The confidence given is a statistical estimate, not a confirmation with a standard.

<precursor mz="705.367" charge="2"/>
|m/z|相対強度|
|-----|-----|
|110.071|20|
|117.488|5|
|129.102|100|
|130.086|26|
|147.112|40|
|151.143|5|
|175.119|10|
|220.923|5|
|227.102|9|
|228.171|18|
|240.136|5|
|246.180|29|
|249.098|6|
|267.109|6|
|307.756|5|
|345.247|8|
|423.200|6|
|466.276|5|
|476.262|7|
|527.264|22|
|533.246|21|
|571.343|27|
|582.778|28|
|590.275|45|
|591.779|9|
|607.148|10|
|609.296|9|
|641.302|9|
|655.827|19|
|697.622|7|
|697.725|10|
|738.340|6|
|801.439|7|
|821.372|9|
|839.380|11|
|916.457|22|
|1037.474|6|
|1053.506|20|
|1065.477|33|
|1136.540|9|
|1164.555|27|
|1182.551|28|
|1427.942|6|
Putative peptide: VKEHDETPEVVK
Confidence: very strong, 99%
Mods: none; Chemical formula: C61H100N16O22; Theoretical neutral mass: 1408.7198 Da; Intensity explained: 79%; Bonds covered: 10 of 11; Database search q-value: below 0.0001; Protein: Protein 4.1 homolog,Cytoskeletal protein 4.1,Band 4.1-like protein 1,Band 4.1-like protein 2,Protein 4.1,Band 4.1-like protein 3 (MEDL_32026, A0A8S3SC82); Organism: Mytilus edulis
Peak labels:
110.071 Imm-H
129.102 y1-H2O
130.086 y1-NH3
147.112 y1
227.102 internal-PE
228.171 b2
246.180 y2
249.098 internal-EH-H2O
267.109 internal-EH
345.247 y3
476.262 b4-H2O
527.264 y9++
533.246 b9++
571.343 y5
582.778 b10++
591.779 y10++
609.296 b5
655.827 y11++
738.340 b6
801.439 y7
821.372 b7-H2O
839.380 b7
916.457 y8
1053.506 y9
1065.477 b9
1164.555 b10
1182.551 y10

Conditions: The sample comes from Mytilus edulis. Sample conditions: material: digestive gland mitochondria; extract: phosphoprotein enrichment; treatment: hypoxia-reoxygenation (10 min anoxia, 15 min reoxygenation). Digestion of the proteins employed trypsin. Instrument = Q Exactive.